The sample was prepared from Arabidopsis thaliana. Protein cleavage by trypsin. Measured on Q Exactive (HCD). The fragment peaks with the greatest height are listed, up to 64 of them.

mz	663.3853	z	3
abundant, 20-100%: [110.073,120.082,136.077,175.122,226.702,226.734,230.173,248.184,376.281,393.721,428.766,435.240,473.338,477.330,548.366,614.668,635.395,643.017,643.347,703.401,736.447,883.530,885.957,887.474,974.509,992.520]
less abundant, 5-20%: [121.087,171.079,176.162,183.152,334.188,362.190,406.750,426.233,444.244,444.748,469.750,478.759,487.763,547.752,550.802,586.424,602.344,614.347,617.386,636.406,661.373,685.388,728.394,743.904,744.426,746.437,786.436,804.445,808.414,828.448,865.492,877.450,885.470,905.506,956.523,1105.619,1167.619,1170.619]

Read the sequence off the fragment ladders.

Taking the precursor at m/z 663.3853 with its charge of 3+, we get a neutral mass of 1987.134 Da.

Starting from water plus a proton (19.018), the y series reads from the C-terminus:
y1 376.281: +357.263 = K(+229.16)
y2 477.330: +101.049 = T
y3 548.366: +71.036 = A
y4 635.395: +87.029 = S
y5 736.447: +101.052 = T
y6 883.530: +147.083 = F
Going from the last y ion to the whole peptide (MH+): 1104.61 = residues not identified by this step

b series (read from the N-terminus; start 1.007, a proton):
b ion 602.344: +601.337 = perhaps W + W, after taking off the terminal +229.16
b ion 703.401: +101.057 = T
b ion 804.445: +101.044 = T
b ion 905.506: +101.061 = T
b ion 992.520: +87.014 = S
b ion 1105.619: +113.099 = L/I

Combined: {601.337}TTTSLFTSATK(+229.16). These steps give only the mass of each gap. L is written for L/I.

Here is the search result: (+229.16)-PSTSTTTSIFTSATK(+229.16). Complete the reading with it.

(+229.16)-PSTS accounts for the 601.337 gap (calc. 601.327).
Peptide mass: 1987.088 Da (calculated).

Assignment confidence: 99%
Peaks accounted for: 230.17: intact tag, 376.28: y1, 120.08: immonium F, 974.51: b8-H2O, 477.33: y2, 635.40: y4, 992.52: b8, 736.45: y5, 703.40: b5, 548.37: y3, 883.53: y6, 887.47: b7-H2O, 804.45: b6, 602.34: b4, 636.41: y4 13C, 1105.62: b9, 905.51: b7, 865.49: y6-H2O, 728.39: y12-H2O 2+, 685.39: b5-H2O, 786.44: b6-H2O, 617.39: y4-H2O, 121.09: immonium F 13C